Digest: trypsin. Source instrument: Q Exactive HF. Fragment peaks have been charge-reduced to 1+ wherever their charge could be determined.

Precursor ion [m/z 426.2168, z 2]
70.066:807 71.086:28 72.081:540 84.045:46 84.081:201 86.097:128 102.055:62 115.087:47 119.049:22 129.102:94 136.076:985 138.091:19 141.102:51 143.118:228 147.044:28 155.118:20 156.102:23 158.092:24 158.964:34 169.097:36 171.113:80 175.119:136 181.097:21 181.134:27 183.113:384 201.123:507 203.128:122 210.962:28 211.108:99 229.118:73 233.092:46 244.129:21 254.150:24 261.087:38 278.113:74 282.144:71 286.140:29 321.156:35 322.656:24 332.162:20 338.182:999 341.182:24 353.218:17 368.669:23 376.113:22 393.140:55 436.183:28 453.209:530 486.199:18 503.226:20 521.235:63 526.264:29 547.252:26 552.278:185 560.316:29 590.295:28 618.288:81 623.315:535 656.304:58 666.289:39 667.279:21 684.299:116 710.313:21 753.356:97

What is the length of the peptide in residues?
Number of residues: 7.

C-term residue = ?
Residue: arginine (R).

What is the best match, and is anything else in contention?
EVAVDYR
How sure: near certain

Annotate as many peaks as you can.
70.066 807 n/a
71.086 28 n/a
72.081 540 immonium V
84.045 46 immonium E-H2O
84.081 201 n/a
86.097 128 n/a
102.055 62 a1
115.087 47 n/a
119.049 22 n/a
129.102 94 n/a
136.076 985 immonium Y
138.091 19 n/a
141.102 51 n/a
143.118 228 internal VA-CO
147.044 28 n/a
155.118 20 n/a
156.102 23 n/a
158.092 24 y1-NH3
158.964 34 n/a
169.097 36 n/a
171.113 80 internal VA
175.119 136 y1
181.097 21 n/a
181.134 27 n/a
183.113 384 n/a
201.123 507 a2
203.128 122 n/a
210.962 28 n/a
211.108 99 b2-H2O
229.118 73 b2
233.092 46 n/a
244.129 21 n/a
254.150 24 n/a
261.087 38 n/a
278.113 74 n/a
282.144 71 b3-H2O
286.140 29 internal AVD
321.156 35 y2-NH3
322.656 24 n/a
332.162 20 n/a
338.182 999 y2
341.182 24 n/a
353.218 17 n/a
368.669 23 n/a
376.113 22 n/a
393.140 55 n/a
436.183 28 y3-NH3
453.209 530 y3
486.199 18 n/a
503.226 20 n/a
521.235 63 n/a
526.264 29 n/a
547.252 26 n/a
552.278 185 y4
560.316 29 n/a
590.295 28 n/a
618.288 81 n/a
623.315 535 y5
656.304 58 n/a
666.289 39 n/a
667.279 21 n/a
684.299 116 n/a
710.313 21 n/a
753.356 97 n/a

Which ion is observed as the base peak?
The peak at m/z 338.182 belongs to y2, i.e. the last 2 residues (YR), charge 1+.

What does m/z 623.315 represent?
The peak at m/z 623.315 is assigned to y5, which represents the last 5 residues (AVDYR), charge 1+.

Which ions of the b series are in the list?
b2.

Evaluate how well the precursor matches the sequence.
Using the theoretical m/z of 426.2165, one obtains an error of +0.7 ppm.